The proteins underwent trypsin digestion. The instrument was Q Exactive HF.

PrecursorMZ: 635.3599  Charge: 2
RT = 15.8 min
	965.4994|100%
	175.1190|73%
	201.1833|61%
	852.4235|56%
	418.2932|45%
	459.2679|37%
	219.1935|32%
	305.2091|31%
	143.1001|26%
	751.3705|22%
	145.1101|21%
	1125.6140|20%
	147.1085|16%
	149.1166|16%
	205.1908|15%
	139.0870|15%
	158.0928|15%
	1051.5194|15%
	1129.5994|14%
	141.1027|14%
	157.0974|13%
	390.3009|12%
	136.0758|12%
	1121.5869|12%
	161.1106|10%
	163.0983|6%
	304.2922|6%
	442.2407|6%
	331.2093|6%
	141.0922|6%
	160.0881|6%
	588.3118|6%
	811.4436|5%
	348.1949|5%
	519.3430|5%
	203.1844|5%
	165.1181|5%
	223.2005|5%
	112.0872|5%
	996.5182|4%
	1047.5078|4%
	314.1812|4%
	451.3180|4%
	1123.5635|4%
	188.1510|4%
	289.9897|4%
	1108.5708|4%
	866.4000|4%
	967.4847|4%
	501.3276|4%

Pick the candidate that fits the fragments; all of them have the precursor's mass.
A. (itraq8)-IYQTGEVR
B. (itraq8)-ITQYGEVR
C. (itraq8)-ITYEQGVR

Option C, (itraq8)-ITYEQGVR. Ion types: b and y; matched: 4 for A, 6 for B and 10 for C.

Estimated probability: 0.99
Explained peaks: 112.0872 (imm(R-NH3)), 136.0758 (imm(Y)), 158.0928 (y1-NH3), 175.1190 (y1), 314.1812 (y3-NH3), 331.2093 (y3), 390.3009 (a1), 418.2932 (b1), 442.2407 (y4-NH3), 459.2679 (y4), 501.3276 (b2-H2O), 519.3430 (b2), 588.3118 (y5), 751.3705 (y6), 811.4436 (b4), 852.4235 (y7), 996.5182 (b6)